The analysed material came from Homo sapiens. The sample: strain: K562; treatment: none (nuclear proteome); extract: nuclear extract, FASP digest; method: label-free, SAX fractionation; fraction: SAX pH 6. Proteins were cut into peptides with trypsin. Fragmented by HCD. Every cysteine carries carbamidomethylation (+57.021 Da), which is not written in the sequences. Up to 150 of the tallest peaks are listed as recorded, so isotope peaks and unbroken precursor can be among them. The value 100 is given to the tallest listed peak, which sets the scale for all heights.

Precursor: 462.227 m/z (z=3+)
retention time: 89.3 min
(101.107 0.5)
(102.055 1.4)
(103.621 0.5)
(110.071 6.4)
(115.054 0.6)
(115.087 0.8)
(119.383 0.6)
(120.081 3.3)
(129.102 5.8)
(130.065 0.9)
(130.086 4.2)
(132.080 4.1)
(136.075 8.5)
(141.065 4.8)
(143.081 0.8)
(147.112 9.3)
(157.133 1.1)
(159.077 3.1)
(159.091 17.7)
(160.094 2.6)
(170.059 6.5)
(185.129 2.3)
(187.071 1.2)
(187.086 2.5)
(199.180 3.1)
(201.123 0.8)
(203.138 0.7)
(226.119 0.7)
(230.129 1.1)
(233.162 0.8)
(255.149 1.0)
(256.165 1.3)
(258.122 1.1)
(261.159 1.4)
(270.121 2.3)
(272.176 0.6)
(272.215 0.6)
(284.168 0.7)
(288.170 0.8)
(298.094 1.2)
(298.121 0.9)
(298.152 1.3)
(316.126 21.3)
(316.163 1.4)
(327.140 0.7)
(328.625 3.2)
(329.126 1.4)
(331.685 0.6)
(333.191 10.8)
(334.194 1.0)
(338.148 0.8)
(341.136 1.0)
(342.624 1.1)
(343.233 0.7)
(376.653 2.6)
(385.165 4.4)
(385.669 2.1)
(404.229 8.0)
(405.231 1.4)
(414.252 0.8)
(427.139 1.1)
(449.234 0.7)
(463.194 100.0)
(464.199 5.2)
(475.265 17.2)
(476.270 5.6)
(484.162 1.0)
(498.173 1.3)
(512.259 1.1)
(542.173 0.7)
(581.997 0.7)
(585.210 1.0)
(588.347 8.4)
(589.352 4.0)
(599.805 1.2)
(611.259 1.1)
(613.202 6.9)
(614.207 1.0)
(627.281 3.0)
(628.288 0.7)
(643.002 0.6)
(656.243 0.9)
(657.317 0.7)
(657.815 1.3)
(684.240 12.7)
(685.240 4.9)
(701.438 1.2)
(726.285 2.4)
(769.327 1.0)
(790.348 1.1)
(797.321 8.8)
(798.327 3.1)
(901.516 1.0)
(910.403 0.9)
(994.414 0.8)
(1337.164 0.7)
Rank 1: ADCHEALLAAWK (very strong, 99%)
Theoretical neutral mass: 1383.6605 Da | Cleavages seen: 10 of 11 | Taxon: Homo sapiens | Residues the ladder does not order: C3-H4
Labelled peaks:
m/z 147.112: y1+
m/z 333.191: y2+
m/z 404.229: y3+
m/z 475.265: y4+
m/z 588.347: y5+
m/z 701.438: y6+
m/z 901.516: y8+
m/z 599.805: y10++
m/z 657.317: y11++
m/z 187.071: b2+
m/z 484.162: b4+
m/z 613.202: b5+
m/z 684.240: b6+
m/z 342.624: b6++
m/z 797.321: b7+
m/z 910.403: b8+
m/z 129.102: y1-H2O+
m/z 130.086: y1-NH3+
m/z 316.163: y2-NH3+
m/z 159.077: a2+
m/z 585.210: a5+
m/z 656.243: a6+
m/z 769.327: a7+
m/z 115.087: AA-CO internal
m/z 143.081: AA internal
m/z 157.133: AL-CO internal
m/z 185.129: AL internal
m/z 230.129: AW-CO internal
m/z 256.165: LAA internal
m/z 258.122: AW internal
m/z 298.094: CH internal
m/z 338.148: HEA internal
m/z 427.139: CHE internal
m/z 498.173: CHEA internal
m/z 101.107: immonium K
m/z 102.055: immonium E
m/z 110.071: immonium H
m/z 159.091: immonium W
m/z 160.094: immonium W 13C
m/z 334.194: y2+ 13C
m/z 405.231: y3+ 13C
m/z 476.270: y4+ 13C
m/z 589.352: y5+ 13C
m/z 614.207: b5+ 13C
m/z 685.240: b6+ 13C
m/z 798.327: b7+ 13C